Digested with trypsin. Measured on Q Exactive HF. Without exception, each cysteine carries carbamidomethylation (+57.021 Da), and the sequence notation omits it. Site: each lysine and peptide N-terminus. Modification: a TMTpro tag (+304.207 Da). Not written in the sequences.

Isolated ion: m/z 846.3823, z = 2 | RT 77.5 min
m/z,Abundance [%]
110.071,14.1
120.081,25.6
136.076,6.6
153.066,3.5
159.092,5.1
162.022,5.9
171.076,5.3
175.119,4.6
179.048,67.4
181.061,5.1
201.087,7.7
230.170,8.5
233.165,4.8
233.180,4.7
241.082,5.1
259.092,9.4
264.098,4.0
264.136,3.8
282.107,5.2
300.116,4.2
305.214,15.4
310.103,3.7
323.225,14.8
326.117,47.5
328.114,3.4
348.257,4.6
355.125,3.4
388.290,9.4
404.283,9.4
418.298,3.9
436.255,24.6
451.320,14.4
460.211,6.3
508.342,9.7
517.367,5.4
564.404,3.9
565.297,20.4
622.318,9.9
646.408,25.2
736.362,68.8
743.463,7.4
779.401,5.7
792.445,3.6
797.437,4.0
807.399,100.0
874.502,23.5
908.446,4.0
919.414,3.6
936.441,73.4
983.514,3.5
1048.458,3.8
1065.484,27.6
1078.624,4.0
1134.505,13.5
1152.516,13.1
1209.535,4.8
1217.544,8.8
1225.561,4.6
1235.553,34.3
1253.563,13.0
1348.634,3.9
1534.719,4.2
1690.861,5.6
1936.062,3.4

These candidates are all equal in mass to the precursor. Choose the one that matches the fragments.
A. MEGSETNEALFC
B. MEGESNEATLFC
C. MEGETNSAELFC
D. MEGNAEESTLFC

Best fit: D

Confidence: 0.99
Marked peaks:
m/z 179.048: y1
m/z 326.117: y2
m/z 436.255: b1
m/z 565.297: b2
m/z 622.318: b3
m/z 736.362: b4
m/z 807.399: b5
m/z 936.441: b6
m/z 1065.484: b7
m/z 1152.516: b8
m/z 1253.563: b9
m/z 919.414: b6-NH3
m/z 1048.458: b7-NH3
m/z 1134.505: b8-H2O
m/z 1235.553: b9-H2O
m/z 1348.634: b10-H2O
m/z 779.401: a5
m/z 908.446: a6
m/z 1225.561: a9
m/z 201.087: internal AE
m/z 241.082: internal EE-H2O
m/z 259.092: internal EE
m/z 120.081: F immonium
m/z 305.214: intact tag